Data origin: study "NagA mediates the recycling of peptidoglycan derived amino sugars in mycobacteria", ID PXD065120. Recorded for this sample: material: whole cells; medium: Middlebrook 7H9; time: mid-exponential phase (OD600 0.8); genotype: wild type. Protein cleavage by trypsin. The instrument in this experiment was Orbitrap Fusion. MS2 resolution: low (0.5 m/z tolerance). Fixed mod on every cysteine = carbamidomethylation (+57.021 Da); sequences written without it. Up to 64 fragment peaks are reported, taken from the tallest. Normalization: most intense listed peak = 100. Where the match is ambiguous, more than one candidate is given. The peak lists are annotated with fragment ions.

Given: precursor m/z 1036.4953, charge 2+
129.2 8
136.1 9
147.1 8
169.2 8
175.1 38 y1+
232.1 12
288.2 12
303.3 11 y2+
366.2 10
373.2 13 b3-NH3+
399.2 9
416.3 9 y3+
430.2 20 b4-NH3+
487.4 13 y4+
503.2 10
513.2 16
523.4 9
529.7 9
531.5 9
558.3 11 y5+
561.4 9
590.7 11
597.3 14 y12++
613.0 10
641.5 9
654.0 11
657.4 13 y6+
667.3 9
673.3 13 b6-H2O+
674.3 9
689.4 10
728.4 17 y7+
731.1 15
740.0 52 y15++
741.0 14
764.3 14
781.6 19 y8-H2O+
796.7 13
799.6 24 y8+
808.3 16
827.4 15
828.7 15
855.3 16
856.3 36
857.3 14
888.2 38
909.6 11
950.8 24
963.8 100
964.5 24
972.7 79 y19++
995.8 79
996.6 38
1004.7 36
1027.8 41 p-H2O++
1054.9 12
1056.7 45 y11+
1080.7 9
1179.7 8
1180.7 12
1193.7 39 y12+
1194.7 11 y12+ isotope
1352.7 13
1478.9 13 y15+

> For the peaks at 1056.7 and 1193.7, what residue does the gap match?
Between the peaks lies a gap of 137.0, matching histidine (H), for which the residue mass is 137.1.

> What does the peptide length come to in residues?
Its length is 20 residues.

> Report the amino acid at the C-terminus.
R, that is, arginine.

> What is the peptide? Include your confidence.
1. QNM(+15.99)GM(+15.99)PGMHGTVAAVAALQR [very strong, 99%]

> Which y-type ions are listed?
y1, y2, y3, y4, y5, y6, y7, y8, y11, y12, y15 and y19.

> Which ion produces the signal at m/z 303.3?
At m/z 303.3: y2+, corresponding to the last 2 residues (QR), charge 1+.